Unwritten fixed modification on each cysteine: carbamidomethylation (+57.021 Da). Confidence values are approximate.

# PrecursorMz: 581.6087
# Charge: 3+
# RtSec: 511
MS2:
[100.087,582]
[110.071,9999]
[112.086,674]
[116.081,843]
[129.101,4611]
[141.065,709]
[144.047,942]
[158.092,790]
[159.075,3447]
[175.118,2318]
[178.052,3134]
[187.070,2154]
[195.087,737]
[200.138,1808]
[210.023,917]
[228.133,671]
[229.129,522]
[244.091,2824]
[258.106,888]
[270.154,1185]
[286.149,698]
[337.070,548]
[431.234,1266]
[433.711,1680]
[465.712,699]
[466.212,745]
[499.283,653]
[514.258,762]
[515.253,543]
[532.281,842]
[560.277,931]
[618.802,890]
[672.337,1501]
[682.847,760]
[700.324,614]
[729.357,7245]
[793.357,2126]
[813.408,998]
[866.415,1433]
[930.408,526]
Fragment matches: imm H (110.071); y8-CH4SO (729.357); a2 (159.075); b3 (244.091); y1 (175.118); b2 (187.070); y8 (793.357); int. AK (200.138); y9-CH4SO++ (433.711); y7-CH4SO (672.337); y9-CH4SO (866.415); y4 (431.234); b9 (813.408); precursor-CH4SO+++ (560.277); int. ADA (258.106); y5 (532.281); y1-NH3 (158.092); b6 (514.258); y9++ M+1 (466.212); int. HG (195.087); y9++ (465.712); y3-NH3 (286.149); imm R-NH3 (112.086); b8 (700.324); y5-NH3 (515.253); y9 (930.408); y2-NH3 (229.129)
Peptide candidates:
  DAGAKADALHGGM[+15.9949]TQGAR | confident, 99%
Calculated mass: 1741.8166 Da
Cleavages seen: 9 of 17
From protein: ATP-dependent RNA helicase (SCO4096, Q9RKJ0)
Location: 322-339
Protein's organism: Streptomyces coelicolor

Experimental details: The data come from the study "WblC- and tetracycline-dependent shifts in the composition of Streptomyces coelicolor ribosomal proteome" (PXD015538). Source organism: Streptomyces coelicolor A3(2). Sample conditions: strain: A3(2); material: 70S ribosome fraction; genotype: wblC deletion mutant; treatment: tetracycline; dose: 0.25 µg/ml; time: 2 h. Protein cleavage by trypsin. Which instrument and fragmentation? Q Exactive and HCD.